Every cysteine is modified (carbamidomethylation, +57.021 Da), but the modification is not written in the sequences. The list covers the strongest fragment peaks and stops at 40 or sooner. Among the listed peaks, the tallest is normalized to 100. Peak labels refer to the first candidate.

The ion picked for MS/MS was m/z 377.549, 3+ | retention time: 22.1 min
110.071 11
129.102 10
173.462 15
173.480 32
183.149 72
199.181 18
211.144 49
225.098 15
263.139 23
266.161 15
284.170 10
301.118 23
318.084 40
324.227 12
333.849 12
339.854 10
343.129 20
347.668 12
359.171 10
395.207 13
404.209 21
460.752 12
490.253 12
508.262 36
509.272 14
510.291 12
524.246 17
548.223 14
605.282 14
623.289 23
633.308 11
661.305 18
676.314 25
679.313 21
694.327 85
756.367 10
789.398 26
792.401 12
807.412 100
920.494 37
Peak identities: 284.170: y2 +HK | 508.262: y4 +HS | 623.289: y5 +D | 694.327: y6 +A | 347.668: y6^2 | 807.412: y7 +L | 404.209: y7^2 | 920.494: y8 +L | 460.752: y8^2 | 509.272: y9^2 +P | 339.854: y9^3 | 211.144: b2 +IP | 324.227: b3 +L | 129.102: y1-H2O | 266.161: y2-H2O | 490.253: y4-H2O | 605.282: y5-H2O | 676.314: y6-H2O | 789.398: y7-H2O | 395.207: y7-H2O^2 | 183.149: a2 | 225.098: int. HS | 510.291: int. PLLAD | 110.071: H immonium
Likeliest peptide: IPLLADHSHK 0.99
PTMs: none | Chemical formula: C51H83N15O14 | Theoretical neutral mass: 1129.6244 Da | Share of listed intensity explained: 69% | Backbone bonds with an ion: 7 of 9 | From protein: thioredoxin-dependent peroxiredoxin (tpx1, B6K010) | Taxon: Schizosaccharomyces japonicus | Neutral mass: 1129.625 Da | Order not shown by the fragments: H7-S8, H9-K10

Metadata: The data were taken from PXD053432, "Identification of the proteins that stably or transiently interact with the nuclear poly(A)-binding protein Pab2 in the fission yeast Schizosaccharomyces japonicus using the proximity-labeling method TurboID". The sample is from Schizosaccharomyces japonicus. Experimental condition: material: vegetative cells; genotype: parental strain (untagged); treatment: no bait (parental control); extract: streptavidin enrichment of biotinylated proteins. Protease used: trypsin. Instrument and fragmentation method: Orbitrap Fusion, HCD.